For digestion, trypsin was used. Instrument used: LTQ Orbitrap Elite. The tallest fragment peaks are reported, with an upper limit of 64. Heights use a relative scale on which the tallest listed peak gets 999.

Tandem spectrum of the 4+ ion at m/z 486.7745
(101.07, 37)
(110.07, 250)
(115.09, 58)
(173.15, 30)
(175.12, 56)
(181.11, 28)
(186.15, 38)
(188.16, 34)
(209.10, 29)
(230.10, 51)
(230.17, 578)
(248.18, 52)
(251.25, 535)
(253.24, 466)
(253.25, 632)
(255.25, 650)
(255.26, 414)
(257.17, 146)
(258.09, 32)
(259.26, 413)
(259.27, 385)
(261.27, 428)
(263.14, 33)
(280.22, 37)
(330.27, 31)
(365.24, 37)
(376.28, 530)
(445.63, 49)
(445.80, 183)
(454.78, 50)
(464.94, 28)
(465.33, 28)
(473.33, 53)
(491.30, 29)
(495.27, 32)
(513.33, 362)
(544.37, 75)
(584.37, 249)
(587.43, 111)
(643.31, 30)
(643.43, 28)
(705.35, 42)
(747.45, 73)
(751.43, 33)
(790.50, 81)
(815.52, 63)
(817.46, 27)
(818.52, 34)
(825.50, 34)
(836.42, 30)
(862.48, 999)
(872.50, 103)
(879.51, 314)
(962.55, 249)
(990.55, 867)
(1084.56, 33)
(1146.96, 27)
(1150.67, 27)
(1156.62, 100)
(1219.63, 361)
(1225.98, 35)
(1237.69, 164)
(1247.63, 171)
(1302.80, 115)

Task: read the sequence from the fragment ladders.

Precursor: m/z 486.7745; charge: 4+; neutral mass: 1943.069 Da.

Reading from the C-terminal end, the y series starts at water plus a proton (19.018):
y1 376.28: +357.26 = K(+229.16)
y2 513.33: +137.05 = H
y3 584.37: +71.04 = A
MH+ - last y ion: 1359.71 = residues not identified by this step

Series: b; read from: N-terminus; start: a proton (1.007):
b1 587.43: +586.42 = K(+229.16) with the terminal +229.16
b2 747.45: +160.02 = C(+57.02)
b3 862.48: +115.03 = D
b4 990.55: +128.07 = Q
b6 1247.63: +257.08 = a gap that could be C(+57.02) + P

The complement of y 584.37 lies 113.08 from b 1247.63: L/I

Sequence with mass gaps: [TMT6plex]-K[TMT6plex]C[Carbamidomethyl]DQ[257.08 Da]LAHK[TMT6plex]. L stands for leucine or isoleucine, which have the same mass.

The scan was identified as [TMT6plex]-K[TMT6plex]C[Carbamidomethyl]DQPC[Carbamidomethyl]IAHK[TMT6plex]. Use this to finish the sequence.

257.08 Da is PC[Carbamidomethyl], whose residues add up to 257.083.
Its calculated mass is 1943.069 Da, and the precursor gives 1943.069.

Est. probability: 0.99
Annotation: imm. Q at 101.07; imm. H at 110.07; whole tag at 230.17; y2^2 at 257.17; y1 at 376.28; y2 at 513.33; y3 at 584.37; b1 at 587.43; b2 at 747.45; b3 at 862.48; a4 at 962.55; b4 at 990.55; a6 at 1219.63; b6 at 1247.63